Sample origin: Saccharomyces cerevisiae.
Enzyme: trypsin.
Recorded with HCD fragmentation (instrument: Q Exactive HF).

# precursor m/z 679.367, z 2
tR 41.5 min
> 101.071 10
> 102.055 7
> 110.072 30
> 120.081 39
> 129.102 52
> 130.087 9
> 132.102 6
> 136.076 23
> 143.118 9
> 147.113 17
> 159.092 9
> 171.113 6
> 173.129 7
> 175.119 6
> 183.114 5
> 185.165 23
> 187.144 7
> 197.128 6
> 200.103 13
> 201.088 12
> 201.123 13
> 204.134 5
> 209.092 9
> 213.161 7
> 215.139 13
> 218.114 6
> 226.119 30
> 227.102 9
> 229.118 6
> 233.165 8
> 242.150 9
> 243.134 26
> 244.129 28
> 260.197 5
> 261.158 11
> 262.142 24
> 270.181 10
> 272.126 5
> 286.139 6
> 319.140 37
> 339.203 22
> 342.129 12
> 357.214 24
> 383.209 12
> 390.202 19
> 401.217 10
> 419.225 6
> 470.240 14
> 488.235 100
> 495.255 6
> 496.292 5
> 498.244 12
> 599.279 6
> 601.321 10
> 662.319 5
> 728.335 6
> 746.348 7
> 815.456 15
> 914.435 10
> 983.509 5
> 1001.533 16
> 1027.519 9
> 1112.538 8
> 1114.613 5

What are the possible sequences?
DKLWTLIPEDK (prob. 0.90)

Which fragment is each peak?
m/z 102.06: imm. E
m/z 129.10: y1-H2O
m/z 130.09: y1-NH3
m/z 147.11: y1
m/z 159.09: imm. W
m/z 226.12: b2-H2O
m/z 227.10: b2-NH3
m/z 244.13: b2
m/z 262.14: y2
m/z 339.20: b3-H2O
m/z 342.13: PED internal
m/z 357.21: b3
m/z 383.21: LWT-H2O internal
m/z 401.22: LWT internal
m/z 488.24: y4
m/z 601.32: y5
m/z 815.46: y7
m/z 1001.53: y8
m/z 1114.61: y9

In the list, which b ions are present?
b2 and b3.

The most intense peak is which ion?
What appears at m/z 488.235 is y4, namely the last 4 residues (PEDK), charge 1+.

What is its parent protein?
Large ribosomal subunit protein uL15 (RPL28, P02406), residues 76 to 86.